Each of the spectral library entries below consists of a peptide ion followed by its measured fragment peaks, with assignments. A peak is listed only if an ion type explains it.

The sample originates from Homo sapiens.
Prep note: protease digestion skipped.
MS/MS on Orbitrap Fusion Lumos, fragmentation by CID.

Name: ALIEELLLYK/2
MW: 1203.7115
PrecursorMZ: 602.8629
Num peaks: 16
310.175 48 y2
423.260 93 y3
427.255 8 b4
510.802 98 y8++
536.343 58 y4
556.297 17 b5
567.338 43 y9++
649.428 26 y5
669.382 52 b6
764.456 7 b7-H2O
778.469 44 y6
782.467 75 b7
895.552 65 b8
907.513 100 y7
1020.598 98 y8
1058.615 55 b9
Estimated confidence: secure